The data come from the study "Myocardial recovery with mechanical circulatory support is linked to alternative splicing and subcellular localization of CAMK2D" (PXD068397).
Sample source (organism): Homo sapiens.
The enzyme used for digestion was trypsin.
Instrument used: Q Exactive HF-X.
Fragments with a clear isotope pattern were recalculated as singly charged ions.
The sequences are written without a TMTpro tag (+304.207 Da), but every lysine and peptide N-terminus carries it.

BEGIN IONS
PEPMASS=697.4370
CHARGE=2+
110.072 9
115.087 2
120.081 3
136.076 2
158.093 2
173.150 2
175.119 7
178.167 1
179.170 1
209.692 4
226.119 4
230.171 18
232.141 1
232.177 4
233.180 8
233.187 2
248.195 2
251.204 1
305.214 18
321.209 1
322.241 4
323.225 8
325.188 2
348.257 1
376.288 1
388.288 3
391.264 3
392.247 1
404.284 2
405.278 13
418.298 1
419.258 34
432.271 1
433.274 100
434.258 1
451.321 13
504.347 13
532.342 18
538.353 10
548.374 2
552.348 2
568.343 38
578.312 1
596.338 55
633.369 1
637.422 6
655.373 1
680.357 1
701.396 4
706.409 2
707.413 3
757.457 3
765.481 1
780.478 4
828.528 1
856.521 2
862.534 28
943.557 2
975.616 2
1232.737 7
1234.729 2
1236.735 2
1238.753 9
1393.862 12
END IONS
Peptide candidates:
  NLPQVSK (weak)
  NIPQVSK (weak)
The sequence fits with Ile and with Leu.
Assignments, taking the likeliest candidate: 451.321 [y1] | 538.353 [y2] | 637.422 [y3] | 765.481 [y4] | 862.534 [y5] | 975.616 [y6] | 419.258 [b1] | 532.342 [b2] | 757.457 [b4] | 856.521 [b5] | 943.557 [b6] | 391.264 [a1] | 504.347 [a2] | 828.528 [a5] | 1393.862 [p] | 325.188 [int(PQV)] | 305.214 [cleaved tag]